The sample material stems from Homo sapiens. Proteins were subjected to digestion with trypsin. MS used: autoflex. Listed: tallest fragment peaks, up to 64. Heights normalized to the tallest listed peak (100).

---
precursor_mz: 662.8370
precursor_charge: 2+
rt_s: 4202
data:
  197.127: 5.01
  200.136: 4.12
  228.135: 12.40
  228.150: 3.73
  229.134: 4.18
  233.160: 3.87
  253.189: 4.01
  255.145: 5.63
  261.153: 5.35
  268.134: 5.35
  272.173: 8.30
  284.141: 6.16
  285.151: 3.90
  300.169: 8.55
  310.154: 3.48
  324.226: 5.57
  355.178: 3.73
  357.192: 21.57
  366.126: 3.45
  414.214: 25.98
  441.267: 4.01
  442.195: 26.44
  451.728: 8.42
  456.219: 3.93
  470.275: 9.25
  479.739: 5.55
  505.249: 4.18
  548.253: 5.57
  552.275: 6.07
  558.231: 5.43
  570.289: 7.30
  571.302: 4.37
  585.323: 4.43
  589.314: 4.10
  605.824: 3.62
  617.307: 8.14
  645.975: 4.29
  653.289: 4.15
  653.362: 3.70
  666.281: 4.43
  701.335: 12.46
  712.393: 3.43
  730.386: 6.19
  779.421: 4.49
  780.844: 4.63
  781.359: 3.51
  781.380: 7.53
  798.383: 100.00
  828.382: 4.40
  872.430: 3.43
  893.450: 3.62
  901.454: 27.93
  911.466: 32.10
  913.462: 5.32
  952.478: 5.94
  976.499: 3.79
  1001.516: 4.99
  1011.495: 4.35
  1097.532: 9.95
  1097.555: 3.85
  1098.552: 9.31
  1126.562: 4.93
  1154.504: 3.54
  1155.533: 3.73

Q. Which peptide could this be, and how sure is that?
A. NIWIPMKPYY [99%]

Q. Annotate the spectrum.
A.
m/z 442.195: y3
m/z 570.289: y4
m/z 701.335: y5
m/z 798.383: y6
m/z 911.466: y7
m/z 1097.555: y8
m/z 605.824: y9++
m/z 228.135: b2
m/z 414.214: b3
m/z 781.359: y6-NH3
m/z 1126.562: b9-NH3
m/z 200.136: a2
m/z 300.169: internal IW